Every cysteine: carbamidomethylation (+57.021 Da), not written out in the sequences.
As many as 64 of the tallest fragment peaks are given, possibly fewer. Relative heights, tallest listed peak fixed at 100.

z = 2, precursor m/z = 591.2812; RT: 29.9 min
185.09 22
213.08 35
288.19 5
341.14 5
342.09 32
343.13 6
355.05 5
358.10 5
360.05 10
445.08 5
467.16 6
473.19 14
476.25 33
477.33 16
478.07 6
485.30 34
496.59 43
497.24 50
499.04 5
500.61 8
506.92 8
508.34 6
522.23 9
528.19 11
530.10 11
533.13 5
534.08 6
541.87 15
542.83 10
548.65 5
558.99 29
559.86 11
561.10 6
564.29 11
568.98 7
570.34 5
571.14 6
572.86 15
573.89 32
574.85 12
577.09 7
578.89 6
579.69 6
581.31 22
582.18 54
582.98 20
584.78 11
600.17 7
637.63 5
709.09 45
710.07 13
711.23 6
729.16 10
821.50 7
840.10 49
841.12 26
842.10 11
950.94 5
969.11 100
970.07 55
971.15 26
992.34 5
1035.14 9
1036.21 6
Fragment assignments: a2 at 185.09, b2 at 213.08, b3 at 342.09, y6++ at 355.05, y3 at 360.05, a4 at 445.08, b4 at 473.19, y8++ at 485.30, y4 at 506.92, y9++ at 541.87, y5-NH3 at 577.09, parent-H2O++ at 582.18, y6 at 709.09, y6 13C at 710.07, y7 at 840.10, y7 13C at 841.12, y8 at 969.11, y8 13C at 970.07, b9 at 1035.14, b9 13C at 1036.21
Sequence: VLEMDSM[Oxidation]NVK 0.99
Molecular formula: C48H84N12O18S2 | Bond coverage: 7 of 9 | Observed mass: 1180.548 Da

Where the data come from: Protein cleavage by trypsin. Note that fragmentation was by CID. Fragments were measured at unit resolution, so match them within 0.5 m/z.